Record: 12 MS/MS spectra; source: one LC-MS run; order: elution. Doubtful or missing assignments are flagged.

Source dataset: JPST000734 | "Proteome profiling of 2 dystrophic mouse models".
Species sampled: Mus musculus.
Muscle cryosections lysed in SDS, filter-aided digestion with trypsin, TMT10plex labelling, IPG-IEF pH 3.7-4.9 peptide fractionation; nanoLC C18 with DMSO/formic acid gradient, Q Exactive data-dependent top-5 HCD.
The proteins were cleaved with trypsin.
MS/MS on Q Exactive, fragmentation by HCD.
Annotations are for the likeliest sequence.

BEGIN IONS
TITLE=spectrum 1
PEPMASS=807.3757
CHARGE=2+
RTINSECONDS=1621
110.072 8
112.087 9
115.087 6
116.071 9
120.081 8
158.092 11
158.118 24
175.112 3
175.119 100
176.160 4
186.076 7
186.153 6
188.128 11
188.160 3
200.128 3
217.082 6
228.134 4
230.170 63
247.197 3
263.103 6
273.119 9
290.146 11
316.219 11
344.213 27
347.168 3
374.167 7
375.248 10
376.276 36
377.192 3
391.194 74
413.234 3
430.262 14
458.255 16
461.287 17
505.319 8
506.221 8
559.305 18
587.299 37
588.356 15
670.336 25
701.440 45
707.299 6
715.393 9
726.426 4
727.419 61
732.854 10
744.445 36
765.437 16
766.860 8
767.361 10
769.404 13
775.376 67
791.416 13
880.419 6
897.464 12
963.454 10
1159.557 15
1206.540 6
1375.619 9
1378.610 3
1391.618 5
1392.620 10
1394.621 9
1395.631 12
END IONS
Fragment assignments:
112.087  imm R-NH3
120.081  imm F
158.092  y1-NH3
175.119  y1
230.170  tag ion
273.119  y2-NH3
290.146  y2
316.219  a1
344.213  b1
374.167  y3-NH3
391.194  y3
430.262  a2
458.255  b2
506.221  y4
559.305  a3
587.299  b3
670.336  b4-CH4SO
769.404  b5-CH4SO
775.376  prec-CH4SO^2+
880.419  y7
897.464  b6-CH4SO
963.454  y8-CH4SO
1159.557  b8-CH4SO
1206.540  b8-NH3
Proposed sequence: [TMT6plex]-NNEM[Oxidation]VQFN[Deamidated]TDR
Estimated probability: 99%
Modifications: a TMT 6/10/11-plex tag on the N-terminus, oxidation on M4 and deamidation on N8; Monoisotopic mass: 1612.7354 Da; Share of listed intensity explained: 55%; Neutral mass: 1612.737 Da

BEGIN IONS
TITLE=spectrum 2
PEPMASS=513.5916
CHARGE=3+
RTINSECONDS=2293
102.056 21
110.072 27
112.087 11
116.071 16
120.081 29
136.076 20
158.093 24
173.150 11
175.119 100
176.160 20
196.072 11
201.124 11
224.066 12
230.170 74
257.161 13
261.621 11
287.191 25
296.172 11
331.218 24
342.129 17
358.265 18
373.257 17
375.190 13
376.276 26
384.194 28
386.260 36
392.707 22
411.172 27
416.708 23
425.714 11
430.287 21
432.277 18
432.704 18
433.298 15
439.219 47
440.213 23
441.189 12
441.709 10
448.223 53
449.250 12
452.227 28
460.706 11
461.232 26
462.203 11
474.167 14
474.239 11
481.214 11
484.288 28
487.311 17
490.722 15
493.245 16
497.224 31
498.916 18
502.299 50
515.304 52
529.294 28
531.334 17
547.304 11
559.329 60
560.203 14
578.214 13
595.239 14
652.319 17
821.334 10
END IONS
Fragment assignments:
102.056  imm E
112.087  imm R-NH3
158.093  y1-NH3
175.119  y1
230.170  tag ion
257.161  y2-NH3
331.218  b1
373.257  y3
430.287  b2
441.189  y7^2+
484.288  y4-H2O
490.722  y8^2+
502.299  y4
531.334  a3
559.329  b3
Proposed sequence: [TMT6plex]-TVEVPEDEVVR plus a calcium ion in place of two protons (+37.947 Da), site not determined
Estimated probability: 90%
Neutral mass: 1537.753 Da

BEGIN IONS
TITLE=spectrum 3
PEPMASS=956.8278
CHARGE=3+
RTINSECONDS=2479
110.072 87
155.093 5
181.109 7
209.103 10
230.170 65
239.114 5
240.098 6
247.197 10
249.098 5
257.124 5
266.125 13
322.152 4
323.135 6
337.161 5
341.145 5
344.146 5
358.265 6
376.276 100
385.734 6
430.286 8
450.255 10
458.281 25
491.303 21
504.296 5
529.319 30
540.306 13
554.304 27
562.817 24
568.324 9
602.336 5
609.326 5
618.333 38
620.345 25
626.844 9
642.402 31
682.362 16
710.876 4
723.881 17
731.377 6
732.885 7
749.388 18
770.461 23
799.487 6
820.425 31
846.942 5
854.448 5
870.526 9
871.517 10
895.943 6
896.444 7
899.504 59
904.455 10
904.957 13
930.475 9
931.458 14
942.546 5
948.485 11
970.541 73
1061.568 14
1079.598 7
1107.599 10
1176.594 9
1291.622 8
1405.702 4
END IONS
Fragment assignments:
110.072  imm H
181.109  AH-CO internal
209.103  AH internal
230.170  tag ion
257.124  QQ internal
266.125  HQ internal
337.161  AHQ internal
344.146  LDD internal
358.265  y1-H2O
376.276  y1
385.734  b4^2+
430.286  a1
450.255  b5^2+
458.281  b1
491.303  y2
529.319  b2
554.304  b7^2+
602.336  y3-H2O
609.326  b8-H2O^2+
618.333  b8^2+
620.345  y3
642.402  b3
682.362  b9^2+
723.881  b10-H2O^2+
731.377  y4-H2O
732.885  b10^2+
749.388  y4
770.461  b4
820.425  y5
846.942  b12^2+
895.943  b13-NH3^2+
896.444  b13-NH3^2+ isotope
899.504  b5
904.455  b13^2+
904.957  b13^2+ isotope
930.475  y6-H2O
931.458  y6-NH3
942.546  a6
948.485  y6
970.541  b6
1061.568  y7
1079.598  a7
1107.599  b7
1176.594  y8
1291.622  y9
Proposed sequence: [TMT6plex]-K[Succinyl]ALQEAHQQTLDDLQAEEDK[TMT6plex]
Estimated probability: 90%
Modifications: a TMT 6/10/11-plex tag on the N-terminus, succinylation on K1 and a TMT 6/10/11-plex tag on K20; Monoisotopic mass: 2867.4554 Da; Share of listed intensity explained: 86%; Neutral mass: 2867.462 Da

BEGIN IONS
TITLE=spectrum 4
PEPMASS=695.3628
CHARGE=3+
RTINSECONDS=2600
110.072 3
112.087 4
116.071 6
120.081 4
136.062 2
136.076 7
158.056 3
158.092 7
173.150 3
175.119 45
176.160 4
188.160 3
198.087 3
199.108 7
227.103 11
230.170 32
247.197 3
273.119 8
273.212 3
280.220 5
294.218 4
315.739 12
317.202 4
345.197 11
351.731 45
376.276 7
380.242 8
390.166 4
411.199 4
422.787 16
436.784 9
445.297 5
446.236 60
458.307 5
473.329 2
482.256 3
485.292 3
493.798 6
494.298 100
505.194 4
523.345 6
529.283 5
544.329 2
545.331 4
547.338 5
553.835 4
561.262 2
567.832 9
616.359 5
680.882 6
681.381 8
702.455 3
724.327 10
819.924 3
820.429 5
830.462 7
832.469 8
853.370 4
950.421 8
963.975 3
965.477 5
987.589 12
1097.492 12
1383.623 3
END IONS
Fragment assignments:
120.081  imm F
230.170  tag ion
317.202  a1
345.197  b1
376.276  y1
380.242  b3^2+
411.199  y4^2+
436.784  b4^2+
485.292  b5-H2O^2+
494.298  b5^2+
567.832  b6^2+
950.421  y5
987.589  b5
1097.492  y6
Proposed sequence: [TMT6plex]-DGK[TMT6plex]LDFEEFMK[TMT6plex] with a potassium ion in place of a proton (+37.956 Da); the site is not settled
Estimated probability: 85%
Neutral mass: 2083.067 Da

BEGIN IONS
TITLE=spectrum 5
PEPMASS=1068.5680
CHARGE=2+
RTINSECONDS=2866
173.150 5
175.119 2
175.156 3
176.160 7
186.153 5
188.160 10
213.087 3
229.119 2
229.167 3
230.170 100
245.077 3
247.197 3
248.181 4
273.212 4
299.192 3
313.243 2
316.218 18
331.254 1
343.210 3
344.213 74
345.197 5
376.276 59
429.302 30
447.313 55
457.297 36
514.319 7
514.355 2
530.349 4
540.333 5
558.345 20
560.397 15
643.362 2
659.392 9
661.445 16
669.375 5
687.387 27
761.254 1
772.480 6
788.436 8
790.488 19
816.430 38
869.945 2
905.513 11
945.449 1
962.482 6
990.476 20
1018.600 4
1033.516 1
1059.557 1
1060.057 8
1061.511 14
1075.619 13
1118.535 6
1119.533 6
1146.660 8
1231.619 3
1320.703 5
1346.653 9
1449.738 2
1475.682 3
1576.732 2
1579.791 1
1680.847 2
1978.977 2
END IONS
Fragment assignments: none
Proposed sequence: none found
Neutral mass: 2135.121 Da

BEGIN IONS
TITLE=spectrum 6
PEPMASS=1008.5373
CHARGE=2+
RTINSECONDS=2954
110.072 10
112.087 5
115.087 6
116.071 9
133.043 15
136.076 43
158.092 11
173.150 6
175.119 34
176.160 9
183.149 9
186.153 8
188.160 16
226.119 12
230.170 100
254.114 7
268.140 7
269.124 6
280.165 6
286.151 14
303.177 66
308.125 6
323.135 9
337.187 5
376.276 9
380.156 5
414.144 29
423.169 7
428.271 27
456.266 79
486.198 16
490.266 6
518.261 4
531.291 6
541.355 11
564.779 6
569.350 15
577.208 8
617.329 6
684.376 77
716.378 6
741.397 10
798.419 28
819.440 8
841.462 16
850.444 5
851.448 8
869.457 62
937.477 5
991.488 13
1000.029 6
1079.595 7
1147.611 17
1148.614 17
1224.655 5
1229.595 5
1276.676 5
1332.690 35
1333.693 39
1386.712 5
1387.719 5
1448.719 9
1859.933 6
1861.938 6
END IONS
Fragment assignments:
112.087  imm R-NH3
136.076  imm Y
158.092  y1-NH3
175.119  y1
226.119  GAP internal
230.170  tag ion
286.151  y2-NH3
303.177  y2
308.125  SGY internal
428.271  a2
456.266  b2
518.261  PLSGY internal
531.291  y4
541.355  a3
569.350  b3
617.329  PLSGYV internal
684.376  b4
741.397  b5
798.419  b6
841.462  a7
850.444  y7
851.448  b7-H2O
869.457  b7
937.477  y8
1000.029  prec-NH3^2+
1079.595  b9
1147.611  y10
1148.614  b10-H2O
1332.690  y13
1333.693  y13 isotope
1386.712  b12
1387.719  b12 isotope
Proposed sequence: [TMT6plex]-PELDGGAPLSGYVVEQR
Estimated probability: 99%
Modifications: a TMT 6/10/11-plex tag on the N-terminus; Monoisotopic mass: 2015.0527 Da; Share of listed intensity explained: 74%; Neutral mass: 2015.060 Da

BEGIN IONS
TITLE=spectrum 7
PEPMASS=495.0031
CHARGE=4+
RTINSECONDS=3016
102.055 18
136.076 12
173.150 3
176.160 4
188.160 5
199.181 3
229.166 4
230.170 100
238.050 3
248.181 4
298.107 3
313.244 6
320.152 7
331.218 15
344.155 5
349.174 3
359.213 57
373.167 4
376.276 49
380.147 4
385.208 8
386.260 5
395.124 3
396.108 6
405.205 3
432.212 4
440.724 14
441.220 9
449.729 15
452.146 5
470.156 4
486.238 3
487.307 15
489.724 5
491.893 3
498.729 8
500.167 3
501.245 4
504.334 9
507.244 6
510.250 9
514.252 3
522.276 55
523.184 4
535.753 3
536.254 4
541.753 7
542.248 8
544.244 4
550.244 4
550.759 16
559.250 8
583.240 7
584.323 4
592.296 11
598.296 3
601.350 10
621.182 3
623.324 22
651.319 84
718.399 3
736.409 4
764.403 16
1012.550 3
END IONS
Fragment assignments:
102.055  imm E
136.076  imm Y
230.170  tag ion
331.218  a1
359.213  b1
376.276  y1
395.124  E[Cation:Ca]LN internal
396.108  DE[Cation:Ca]L internal
440.724  y5-H2O^2+
441.220  y5-NH3^2+
449.729  y5^2+
487.307  y2-NH3
498.729  y6-NH3^2+
504.334  y2
507.244  y6^2+
522.276  b2
523.184  E[Cation:Ca]LNQ internal
541.753  y7-H2O^2+
542.248  y7-NH3^2+
550.759  y7^2+
598.296  y8-H2O^2+
601.350  y3-NH3
623.324  a3
651.319  b3
736.409  a4
764.403  b4
Proposed sequence: [TMT6plex]-EYELLSDELNQK[TMT6plex] plus a calcium ion in place of two protons (+37.947 Da), site not determined
Estimated probability: 90%
Neutral mass: 1975.983 Da

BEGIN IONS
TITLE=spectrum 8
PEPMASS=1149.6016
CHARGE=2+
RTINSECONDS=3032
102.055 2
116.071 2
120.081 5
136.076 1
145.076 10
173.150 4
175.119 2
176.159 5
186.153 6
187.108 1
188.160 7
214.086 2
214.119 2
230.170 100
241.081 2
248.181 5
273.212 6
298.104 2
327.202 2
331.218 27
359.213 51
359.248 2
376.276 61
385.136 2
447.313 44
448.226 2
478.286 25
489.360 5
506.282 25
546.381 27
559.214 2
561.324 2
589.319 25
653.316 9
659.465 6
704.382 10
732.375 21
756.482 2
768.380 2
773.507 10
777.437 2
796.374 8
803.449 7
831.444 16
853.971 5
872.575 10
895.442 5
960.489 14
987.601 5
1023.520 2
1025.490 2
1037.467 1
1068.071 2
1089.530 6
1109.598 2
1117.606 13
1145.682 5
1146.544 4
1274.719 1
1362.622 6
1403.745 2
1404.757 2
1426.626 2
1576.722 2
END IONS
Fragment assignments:
102.055  imm E
120.081  imm F
214.119  VN internal
230.170  tag ion
327.202  VNI internal
331.218  a1
359.213  b1
359.248  y1-NH3
376.276  y1
447.313  y2
478.286  a2
506.282  b2
546.381  y3
589.319  b3-CH4SO
653.316  b3
659.465  y4
732.375  b4-CH4SO
756.482  y5-NH3
768.380  a4
773.507  y5
796.374  b4
831.444  b5-CH4SO
872.575  y6
895.442  b5
960.489  b6-CH4SO
987.601  y7
1089.530  b7-CH4SO
1117.606  prec-CH4SO^2+
1145.682  y9
1146.544  b8-CH4SO
1274.719  y10
1362.622  b10-CH4SO
1403.745  y11
1404.757  y11 isotope
1426.626  b10
Proposed sequence: [TMT6plex]-EFM[Oxidation]E[Methyl]VEEGTDVNIVAK[TMT6plex]
Estimated probability: 90%
Modifications: a TMT 6/10/11-plex tag on the N-terminus, oxidation on M3, methylation on E4 and a TMT 6/10/11-plex tag on K16; Monoisotopic mass: 2297.1867 Da; Share of listed intensity explained: 84%; Neutral mass: 2297.189 Da

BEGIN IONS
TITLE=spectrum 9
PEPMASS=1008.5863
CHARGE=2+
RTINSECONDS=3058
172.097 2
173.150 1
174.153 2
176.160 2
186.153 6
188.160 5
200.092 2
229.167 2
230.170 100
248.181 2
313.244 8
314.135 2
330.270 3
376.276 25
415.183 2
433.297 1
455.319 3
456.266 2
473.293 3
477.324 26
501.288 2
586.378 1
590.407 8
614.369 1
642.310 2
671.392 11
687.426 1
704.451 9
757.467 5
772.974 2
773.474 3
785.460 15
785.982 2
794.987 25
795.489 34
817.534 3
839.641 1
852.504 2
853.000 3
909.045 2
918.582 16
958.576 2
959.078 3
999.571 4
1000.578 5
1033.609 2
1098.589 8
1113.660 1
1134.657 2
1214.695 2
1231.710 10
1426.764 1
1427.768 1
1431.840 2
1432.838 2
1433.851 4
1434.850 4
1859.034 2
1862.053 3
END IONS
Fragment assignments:
230.170  tag ion
314.135  PTD internal
376.276  y1
415.183  PTDT internal
477.324  y2
590.407  y3
642.310  PTDTLN internal
687.426  y4-NH3
704.451  y4
757.467  a4
785.460  b4
817.534  y5
918.582  y6
999.571  prec-H2O^2+
1033.609  y7
1098.589  b7
1134.657  y8
1231.710  y9
1426.764  b10
1427.768  b10 isotope
Proposed sequence: [TMT6plex]-VIDK[Succinyl]PTDTLNITK[TMT6plex]
Estimated probability: 85%
Modifications: a TMT 6/10/11-plex tag on the N-terminus, succinylation on K4 and a TMT 6/10/11-plex tag on K13; Monoisotopic mass: 2015.1556 Da; Share of listed intensity explained: 60%; Neutral mass: 2015.158 Da

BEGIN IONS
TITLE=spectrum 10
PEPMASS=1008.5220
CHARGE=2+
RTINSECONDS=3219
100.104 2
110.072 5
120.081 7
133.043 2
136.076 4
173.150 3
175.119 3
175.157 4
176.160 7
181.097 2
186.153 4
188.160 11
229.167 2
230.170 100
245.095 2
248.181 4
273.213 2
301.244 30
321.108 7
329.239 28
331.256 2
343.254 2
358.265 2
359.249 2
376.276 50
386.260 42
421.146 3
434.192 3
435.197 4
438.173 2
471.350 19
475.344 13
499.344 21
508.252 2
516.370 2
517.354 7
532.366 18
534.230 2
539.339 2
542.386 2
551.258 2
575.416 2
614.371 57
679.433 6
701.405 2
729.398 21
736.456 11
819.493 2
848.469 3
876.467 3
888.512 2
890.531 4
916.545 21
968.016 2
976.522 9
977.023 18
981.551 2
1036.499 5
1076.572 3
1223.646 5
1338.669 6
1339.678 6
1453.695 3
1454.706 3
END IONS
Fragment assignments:
120.081  imm F
133.043  imm C(cam)
230.170  tag ion
245.095  PM[Oxidation] internal
301.244  a1
329.239  b1
358.265  a2
359.249  y1-NH3
376.276  y1
386.260  b2
471.350  a3
475.344  y2
499.344  b3
532.366  y3
614.371  b4
679.433  y4
701.405  a5
729.398  b5
736.456  y5
819.493  y6-CH4SO
848.469  a6
876.467  b6
916.545  y7-CH4SO
976.522  prec-CH4SO^2+
977.023  prec-CH4SO^2+ isotope
1036.499  b7
1076.572  y8-CH4SO
1223.646  y9-CH4SO
1338.669  y10-CH4SO
1339.678  y10-CH4SO isotope
1453.695  y11-CH4SO
1454.706  y11-CH4SO isotope
Proposed sequence: [TMT6plex]-VGIN[Deamidated]DFC[Carbamidomethyl]PM[Oxidation]GFGVK[TMT6plex]
Estimated probability: 90%
Competing matches: [TMT6plex]-VGIN[Deamidated]DFC[Carbamidomethyl]P[Oxidation]MGFGVK[TMT6plex] (confidence 5%)
Modifications: a TMT 6/10/11-plex tag on the N-terminus, deamidation on N4, carbamidomethylation on C7, oxidation on M9 and a TMT 6/10/11-plex tag on K14; Monoisotopic mass: 2015.0262 Da; Share of listed intensity explained: 83%; Neutral mass: 2015.029 Da

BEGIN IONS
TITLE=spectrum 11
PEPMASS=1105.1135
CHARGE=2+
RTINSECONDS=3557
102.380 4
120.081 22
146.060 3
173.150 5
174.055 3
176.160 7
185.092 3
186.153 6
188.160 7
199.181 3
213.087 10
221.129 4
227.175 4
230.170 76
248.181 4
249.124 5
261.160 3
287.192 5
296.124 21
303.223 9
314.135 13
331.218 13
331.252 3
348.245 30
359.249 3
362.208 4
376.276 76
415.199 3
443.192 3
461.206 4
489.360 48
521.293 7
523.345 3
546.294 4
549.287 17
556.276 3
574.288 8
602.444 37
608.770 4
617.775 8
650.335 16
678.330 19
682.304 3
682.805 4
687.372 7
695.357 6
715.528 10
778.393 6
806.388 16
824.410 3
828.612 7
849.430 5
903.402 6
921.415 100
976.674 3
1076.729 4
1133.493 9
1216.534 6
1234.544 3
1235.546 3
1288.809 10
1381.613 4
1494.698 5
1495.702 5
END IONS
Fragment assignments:
120.081  imm F
185.092  DP-CO internal
199.181  LI-CO internal
213.087  DP internal
221.129  TF-CO internal
227.175  LI internal
230.170  tag ion
249.124  TF internal
261.160  FL internal
296.124  PDT-H2O internal
303.223  a1
314.135  PDT internal
331.218  b1
359.249  y1-NH3
362.208  TFL internal
376.276  y1
461.206  PDTF internal
489.360  y2
521.293  a2
549.287  b2
574.288  PDTFL internal
602.444  y3
650.335  a3
678.330  b3
687.372  PDTFLI internal
715.528  y4
778.393  a4
806.388  b4
828.612  y5
903.402  b5-H2O
921.415  b5
1076.729  y7
1133.493  b7
1216.534  b8-H2O
1234.544  b8
1235.546  b8 isotope
1288.809  y9
1381.613  b9
1494.698  b10
1495.702  b10 isotope
Proposed sequence: [TMT6plex]-TW[Dioxidation]EQDPDTFLIIIK[TMT6plex]
Estimated probability: 90%
Modifications: a TMT 6/10/11-plex tag on the N-terminus, dioxidation on W2 and a TMT 6/10/11-plex tag on K14; Monoisotopic mass: 2208.2084 Da; Share of listed intensity explained: 83%; Neutral mass: 2208.212 Da

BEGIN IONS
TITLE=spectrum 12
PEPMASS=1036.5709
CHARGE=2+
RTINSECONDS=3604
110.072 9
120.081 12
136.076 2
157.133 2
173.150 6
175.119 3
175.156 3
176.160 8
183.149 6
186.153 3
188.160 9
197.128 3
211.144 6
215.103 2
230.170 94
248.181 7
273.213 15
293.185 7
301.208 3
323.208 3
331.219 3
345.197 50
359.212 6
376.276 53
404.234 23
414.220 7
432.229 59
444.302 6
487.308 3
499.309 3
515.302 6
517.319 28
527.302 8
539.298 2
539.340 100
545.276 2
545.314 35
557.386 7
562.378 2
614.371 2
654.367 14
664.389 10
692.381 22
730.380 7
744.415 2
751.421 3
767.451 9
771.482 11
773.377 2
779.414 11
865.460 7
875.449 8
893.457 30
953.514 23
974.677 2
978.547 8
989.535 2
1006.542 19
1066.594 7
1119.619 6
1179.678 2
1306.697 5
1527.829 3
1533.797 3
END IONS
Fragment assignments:
120.081  imm F
136.076  imm Y
230.170  tag ion
345.197  b1
376.276  y1
404.234  a2
414.220  b2-H2O
432.229  b2
517.319  a3
527.302  b3-H2O
539.340  y2
545.314  b3
654.367  y3
664.389  a4
692.381  b4
751.421  a5
767.451  y4
779.414  b5
865.460  a6
875.449  b6-H2O
893.457  b6
953.514  y6
978.547  a7
1006.542  b7
1066.594  y7
1119.619  b8
1179.678  y8
1527.829  y11
1533.797  b12
Proposed sequence: [TMT6plex]-DSIFSNLIGQ[Deamidated]LDYK[TMT6plex]
Estimated probability: 98%
Modifications: a TMT 6/10/11-plex tag on the N-terminus, deamidation on Q10 and a TMT 6/10/11-plex tag on K14; Monoisotopic mass: 2071.1243 Da; Share of listed intensity explained: 79%; Neutral mass: 2071.127 Da